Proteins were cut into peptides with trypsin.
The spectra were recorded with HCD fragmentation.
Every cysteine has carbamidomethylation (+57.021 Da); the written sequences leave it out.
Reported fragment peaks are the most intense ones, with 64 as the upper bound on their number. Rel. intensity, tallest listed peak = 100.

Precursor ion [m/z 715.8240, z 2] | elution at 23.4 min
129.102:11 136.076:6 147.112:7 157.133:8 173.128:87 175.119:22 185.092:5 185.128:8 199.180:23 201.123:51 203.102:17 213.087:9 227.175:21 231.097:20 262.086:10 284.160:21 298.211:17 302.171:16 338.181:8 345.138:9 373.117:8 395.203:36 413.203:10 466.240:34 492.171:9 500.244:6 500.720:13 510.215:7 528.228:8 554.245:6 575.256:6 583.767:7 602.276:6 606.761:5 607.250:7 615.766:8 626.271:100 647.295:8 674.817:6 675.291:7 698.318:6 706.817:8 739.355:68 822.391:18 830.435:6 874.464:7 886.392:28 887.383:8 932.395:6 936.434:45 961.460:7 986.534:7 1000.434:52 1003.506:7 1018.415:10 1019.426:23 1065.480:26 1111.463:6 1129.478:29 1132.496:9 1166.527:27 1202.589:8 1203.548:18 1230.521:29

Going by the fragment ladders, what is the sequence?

Precursor m/z = 715.8240, charge = 2+, neutral mass = 1429.633 Da.

The y series is read from the C-terminus and starts from water plus a proton (19.018):
y1 175.119: +156.101 = R
y2 338.181: +163.062 = Y
y3 395.203: +57.022 = G
y4 466.240: +71.037 = A
y5 626.271: +160.031 = C(+57.02)
y6 739.355: +113.084 = L/I
y7 886.392: +147.037 = M(+15.99)
y8 1000.434: +114.042 = N
y9 1129.478: +129.044 = E
y10 1230.521: +101.043 = T
Interval from the last y ion to the full peptide (MH+): 200.12 = a mass that would fit L/I + S, or T + V

Reading from the N-terminal end, the b series starts at a proton (1.007):
b2 201.123: +200.116 = a mass that would fit L/I + S, or T + V
b3 302.171: +101.048 = T

From these steps alone: <gap 200.116>TENM[+15.9949]LCAGYR. Mass does not tell L from I, so L stands for either.

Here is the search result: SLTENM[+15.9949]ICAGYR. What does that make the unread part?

- SL: calculated 200.116, observed 200.116
The peptide's calculated mass is 1429.633 Da.

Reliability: almost certain
Marked peaks:
ion	m/z
y1	175.119
y2	338.181
y3	395.203
y4	466.240
y5	626.271
y6	739.355
y7	886.392
y8	1000.434
y8++	500.720
y9	1129.478
y10	1230.521
y10++	615.766
b2	201.123
b3	302.171
y7-CH4SO	822.391
y8-CH4SO	936.434
y9-CH4SO	1065.480
y9-H2O	1111.463
y10-CH4SO	1166.527
y10-CH4SO++	583.767
y10-H2O++	606.761
y10-NH3++	607.250
b3-H2O	284.160
b4-H2O	413.203
b5-NH3	528.228
a2	173.128
p-H2O++	706.817
internal TE-CO	203.102
internal TE-H2O	213.087
internal TE	231.097
internal NM[+15.9949]	262.086
internal TEN	345.138
immonium Y	136.076